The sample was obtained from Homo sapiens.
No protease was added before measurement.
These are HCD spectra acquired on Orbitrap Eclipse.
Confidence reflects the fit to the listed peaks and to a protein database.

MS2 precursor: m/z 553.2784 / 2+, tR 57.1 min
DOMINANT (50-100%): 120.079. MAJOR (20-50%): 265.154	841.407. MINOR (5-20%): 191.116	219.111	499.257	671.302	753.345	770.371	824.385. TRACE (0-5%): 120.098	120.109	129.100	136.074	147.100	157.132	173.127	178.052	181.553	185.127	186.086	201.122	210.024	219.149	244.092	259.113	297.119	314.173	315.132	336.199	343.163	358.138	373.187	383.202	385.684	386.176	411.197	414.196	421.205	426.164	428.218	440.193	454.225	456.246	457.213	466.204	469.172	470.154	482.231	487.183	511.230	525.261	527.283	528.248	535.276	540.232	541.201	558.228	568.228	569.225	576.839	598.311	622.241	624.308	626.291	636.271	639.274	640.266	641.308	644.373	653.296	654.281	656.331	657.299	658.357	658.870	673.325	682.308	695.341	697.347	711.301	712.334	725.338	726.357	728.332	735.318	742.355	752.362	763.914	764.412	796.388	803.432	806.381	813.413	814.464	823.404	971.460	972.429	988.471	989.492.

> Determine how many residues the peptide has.
Length: 11 residues.

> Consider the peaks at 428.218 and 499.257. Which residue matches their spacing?
With a residue mass of 71.037, alanine (A) matches the gap of 71.039.

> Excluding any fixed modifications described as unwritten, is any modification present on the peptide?
No, none.

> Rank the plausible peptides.
1) LAENAGDVAFV: 99%

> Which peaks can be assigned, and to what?
- immonium F, 120.079
- a2, 157.132
- b2, 185.127
- int(NA), 186.086
- int(EN), 244.092
- y2, 265.154
- int(AEN-H2O), 297.119
- b3, 314.173
- int(AEN), 315.132
- int(AGDV), 343.163
- int(NAGD), 358.138
- b4, 428.218
- b5-NH3, 482.231
- b5, 499.257
- b7-H2O, 653.296
- b7-NH3, 654.281
- b7, 671.302
- b8-H2O, 752.362
- b8-NH3, 753.345
- b8, 770.371
- a9, 813.413
- b9-H2O, 823.404
- b9-NH3, 824.385
- b9, 841.407
- b10-NH3, 971.460
- b10, 988.471